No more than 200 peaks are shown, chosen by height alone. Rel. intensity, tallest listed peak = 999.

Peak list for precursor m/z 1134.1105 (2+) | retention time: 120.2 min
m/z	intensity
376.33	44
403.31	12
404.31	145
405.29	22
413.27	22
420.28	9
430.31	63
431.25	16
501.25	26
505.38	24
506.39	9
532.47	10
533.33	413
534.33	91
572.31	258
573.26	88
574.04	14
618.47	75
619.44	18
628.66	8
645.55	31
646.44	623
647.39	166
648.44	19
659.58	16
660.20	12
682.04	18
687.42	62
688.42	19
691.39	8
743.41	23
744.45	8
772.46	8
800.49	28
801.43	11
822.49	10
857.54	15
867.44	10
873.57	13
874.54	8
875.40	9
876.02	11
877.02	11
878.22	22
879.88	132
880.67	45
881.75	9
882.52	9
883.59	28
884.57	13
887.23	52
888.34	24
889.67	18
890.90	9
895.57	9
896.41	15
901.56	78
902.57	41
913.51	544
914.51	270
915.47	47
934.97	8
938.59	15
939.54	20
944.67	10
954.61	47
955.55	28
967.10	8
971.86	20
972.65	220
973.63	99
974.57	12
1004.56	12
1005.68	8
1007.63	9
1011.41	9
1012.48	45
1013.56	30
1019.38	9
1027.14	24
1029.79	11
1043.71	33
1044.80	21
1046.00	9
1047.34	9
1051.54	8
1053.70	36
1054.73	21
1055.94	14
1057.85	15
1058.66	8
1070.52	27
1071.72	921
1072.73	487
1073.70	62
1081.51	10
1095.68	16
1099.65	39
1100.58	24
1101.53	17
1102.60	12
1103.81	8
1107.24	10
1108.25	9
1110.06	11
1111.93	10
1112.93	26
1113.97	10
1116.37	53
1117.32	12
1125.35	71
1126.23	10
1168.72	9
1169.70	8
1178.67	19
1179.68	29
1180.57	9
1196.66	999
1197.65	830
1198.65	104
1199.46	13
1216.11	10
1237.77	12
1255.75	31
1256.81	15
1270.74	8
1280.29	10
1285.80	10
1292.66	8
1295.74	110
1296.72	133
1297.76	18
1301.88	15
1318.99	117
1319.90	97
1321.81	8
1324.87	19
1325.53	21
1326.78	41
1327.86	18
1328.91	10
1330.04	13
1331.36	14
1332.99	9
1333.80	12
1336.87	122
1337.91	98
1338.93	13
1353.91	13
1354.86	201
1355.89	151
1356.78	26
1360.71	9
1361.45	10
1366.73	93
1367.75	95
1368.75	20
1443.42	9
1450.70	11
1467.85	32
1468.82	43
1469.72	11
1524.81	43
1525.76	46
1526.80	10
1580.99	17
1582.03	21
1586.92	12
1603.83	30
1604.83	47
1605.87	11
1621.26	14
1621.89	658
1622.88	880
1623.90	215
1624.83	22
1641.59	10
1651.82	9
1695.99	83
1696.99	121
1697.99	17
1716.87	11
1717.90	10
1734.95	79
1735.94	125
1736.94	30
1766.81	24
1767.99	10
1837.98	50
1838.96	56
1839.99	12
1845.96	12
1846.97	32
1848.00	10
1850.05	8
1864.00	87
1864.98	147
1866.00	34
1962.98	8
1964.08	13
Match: (tmtpro)-VELPGTAVPSVPEDAAPASR
Confidence: 99%
Precursor error: -2.9 ppm; Protein: Solute carrier family 12 member 2 (SLC12A2, P55011); Residues: 32-51; Taxon: Homo sapiens; Order taken from the database: P12-E13, P17-R20
Peak identities: 376.33 -> a1 | 404.31 -> b1 | 405.29 -> b1 M+1 | 413.27 -> y4-NH3 | 430.31 -> y4 | 431.25 -> y4 M+1 | 501.25 -> y5 | 505.38 -> a2 | 533.33 -> b2 | 534.33 -> b2 M+1 | 572.31 -> y6 | 573.26 -> y6 M+1 | 618.47 -> a3 | 646.44 -> b3 | 647.39 -> b3 M+1 | 687.42 -> y7 | 688.42 -> y7 M+1 | 743.41 -> b4 | 744.45 -> b4 M+1 | 800.49 -> b5 | 801.43 -> b5 M+1 | 883.59 -> b6-H2O | 884.57 -> b6-H2O M+1 | 901.56 -> b6 | 902.57 -> b6 M+1 | 913.51 -> y9 | 914.51 -> y9 M+1 | 954.61 -> b7-H2O | 955.55 -> b7-H2O M+1 | 972.65 -> b7 | 973.63 -> b7 M+1 | 1012.48 -> y10 | 1013.56 -> y10 M+1 | 1043.71 -> a8 | 1053.70 -> b8-H2O | 1054.73 -> b8-H2O M+1 | 1071.72 -> b8 | 1072.73 -> b8 M+1 | 1099.65 -> y11 | 1100.58 -> y11 M+1 | 1125.35 -> precursor-H2O²⁺ | 1179.68 -> y12-NH3 | 1180.57 -> y12-NH3 M+1 | 1196.66 -> y12 | 1197.65 -> y12 M+1 | 1255.75 -> b10 | 1256.81 -> b10 M+1 | 1295.74 -> y13 | 1336.87 -> b11-H2O | 1337.91 -> b11-H2O M+1 | 1354.86 -> b11 | 1355.89 -> b11 M+1 | 1366.73 -> y14 | 1367.75 -> y14 M+1 | 1467.85 -> y15 | 1524.81 -> y16 | 1525.76 -> y16 M+1 | 1603.83 -> y17-H2O | 1604.83 -> y17-NH3 | 1605.87 -> y17-NH3 M+1 | 1621.89 -> y17 | 1695.99 -> b14 | 1734.95 -> y18 | 1837.98 -> b16 | 1838.96 -> b16 M+1 | 1846.97 -> y19-NH3 | 1848.00 -> y19-NH3 M+1 | 1864.00 -> y19

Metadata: Species: Homo sapiens. The peptides come from proteins digested with trypsin. Spectra were acquired by CID fragmentation; the instrument was Orbitrap Fusion. Fragment m/z values are accurate only to about 0.5.